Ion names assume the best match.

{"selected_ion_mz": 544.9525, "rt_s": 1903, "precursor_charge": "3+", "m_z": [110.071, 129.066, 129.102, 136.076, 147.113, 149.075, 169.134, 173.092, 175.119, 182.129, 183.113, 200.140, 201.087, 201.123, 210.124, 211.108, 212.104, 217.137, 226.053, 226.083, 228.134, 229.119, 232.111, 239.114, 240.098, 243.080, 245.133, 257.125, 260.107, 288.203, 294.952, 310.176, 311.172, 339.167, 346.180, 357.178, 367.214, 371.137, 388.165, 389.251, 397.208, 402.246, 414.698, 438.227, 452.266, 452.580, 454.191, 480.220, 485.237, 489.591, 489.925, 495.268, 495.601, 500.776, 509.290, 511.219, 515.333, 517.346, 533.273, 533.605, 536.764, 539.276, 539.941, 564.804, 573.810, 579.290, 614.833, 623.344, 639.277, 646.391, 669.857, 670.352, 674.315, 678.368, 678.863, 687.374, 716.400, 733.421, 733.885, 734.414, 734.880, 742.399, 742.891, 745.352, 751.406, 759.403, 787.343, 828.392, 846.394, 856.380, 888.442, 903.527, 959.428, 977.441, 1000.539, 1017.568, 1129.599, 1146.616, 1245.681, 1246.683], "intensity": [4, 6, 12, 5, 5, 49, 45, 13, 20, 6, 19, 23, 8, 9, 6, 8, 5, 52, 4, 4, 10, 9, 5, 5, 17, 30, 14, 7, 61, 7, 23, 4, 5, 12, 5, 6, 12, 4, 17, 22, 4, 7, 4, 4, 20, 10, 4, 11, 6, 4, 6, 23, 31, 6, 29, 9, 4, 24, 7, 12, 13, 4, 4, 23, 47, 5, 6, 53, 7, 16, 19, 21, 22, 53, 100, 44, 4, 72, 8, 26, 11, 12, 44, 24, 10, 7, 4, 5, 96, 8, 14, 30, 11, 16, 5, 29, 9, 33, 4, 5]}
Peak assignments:
y1 +R: 175.119
y2 +L: 288.203
y3 +T: 389.251
y4 +K: 517.346
y5 +E: 646.391
y6 +S: 733.421
y6^2: 367.214
y8 +GL: 903.527
y8^2: 452.266
y9 +N: 1017.568
y9^2: 509.290
y10 +E: 1146.616
y10^2: 573.810
y11 +V: 1245.681
y11^2: 623.344
y12^2 +Q: 687.374
y13^2 +Q: 751.406
b2 +MQ: 260.107
b3 +Q: 388.165
b7: 787.343
y6-NH3: 716.400
y9-NH3: 1000.539
y9-NH3^2: 500.776
y10-H2O^2: 564.804
y11-NH3^2: 614.833
y12-H2O^2: 678.368
y12-NH3^2: 678.863
y13-H2O^2: 742.399
y13-NH3^2: 742.891
b2-NH3: 243.080
b3-NH3: 371.137
a2: 232.111
prec-NH3^3: 539.276
internal LS-H2O: 183.113
internal QV-CO: 200.140
internal LS: 201.123
internal VE-H2O: 211.108
internal QV: 228.134
internal VE: 229.119
internal QQ: 257.125
internal QVE-H2O: 339.167
internal QVE: 357.178
internal QQVE: 485.237
y11 iso1: 1246.683
Proposed sequence: MQQVENGLSEKTLR
Confidence: 99%
PTMs: none; Monoisotopic mass: 1631.8301 Da; Mass error: +3.4 ppm; Bonds covered: 13 of 13; Protein match: Plasma serine protease inhibitor (SERPINA5, P05154); Location: 275-288; Protein's organism: Homo sapiens; Observed mass: 1631.836 Da

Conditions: Sample origin: Homo sapiens. The digestion used trypsin. Ion dissociation was performed by HCD.